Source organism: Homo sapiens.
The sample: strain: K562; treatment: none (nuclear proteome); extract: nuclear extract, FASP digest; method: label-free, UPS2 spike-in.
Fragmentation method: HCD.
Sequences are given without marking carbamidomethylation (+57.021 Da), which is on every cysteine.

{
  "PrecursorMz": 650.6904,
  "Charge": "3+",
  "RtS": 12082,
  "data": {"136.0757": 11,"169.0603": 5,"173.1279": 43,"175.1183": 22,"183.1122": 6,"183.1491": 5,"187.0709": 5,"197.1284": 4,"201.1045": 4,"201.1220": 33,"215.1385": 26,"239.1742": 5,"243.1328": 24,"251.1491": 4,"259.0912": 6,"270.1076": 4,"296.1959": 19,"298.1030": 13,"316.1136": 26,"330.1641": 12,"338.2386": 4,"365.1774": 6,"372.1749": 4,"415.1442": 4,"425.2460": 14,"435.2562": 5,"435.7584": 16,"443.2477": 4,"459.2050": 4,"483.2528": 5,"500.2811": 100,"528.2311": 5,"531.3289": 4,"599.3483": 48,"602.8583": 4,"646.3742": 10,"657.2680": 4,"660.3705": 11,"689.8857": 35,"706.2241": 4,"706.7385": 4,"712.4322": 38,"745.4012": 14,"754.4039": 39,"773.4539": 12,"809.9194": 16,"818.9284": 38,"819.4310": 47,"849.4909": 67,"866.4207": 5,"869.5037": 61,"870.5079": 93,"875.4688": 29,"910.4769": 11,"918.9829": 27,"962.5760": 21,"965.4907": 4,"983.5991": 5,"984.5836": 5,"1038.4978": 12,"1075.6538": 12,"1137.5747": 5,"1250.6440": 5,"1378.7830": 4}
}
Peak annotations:
175.1183 y1
500.2811 y4
599.3483 y5
712.4322 y6
849.4909 y7
425.2460 y7^2+
962.5760 y8
1075.6538 y9
602.8583 y10^2+
646.3742 y11^2+
689.8857 y12^2+
754.4039 y13^2+
818.9284 y14^2+
875.4688 y15^2+
918.9829 y16^2+
201.1220 b2
443.2477 b4
483.2528 y4-17
745.4012 y13-18^2+
809.9194 y14-18^2+
910.4769 y16-17^2+
183.1122 b2-18
296.1959 b3-18
173.1279 a2
197.1284 int VP
215.1385 int LE-28
243.1328 int LE
251.1491 int LH
259.0912 int EE
330.1641 int SLE
372.1749 int LEE
459.2050 int SLEE
819.4310 y14^2+ isotope
First choice: LSLEESSELLHLVPVER
Assignment confidence: almost certain
Competing matches: none
Modified residues: none
Cleavages seen: 14 of 16
Taxon: Homo sapiens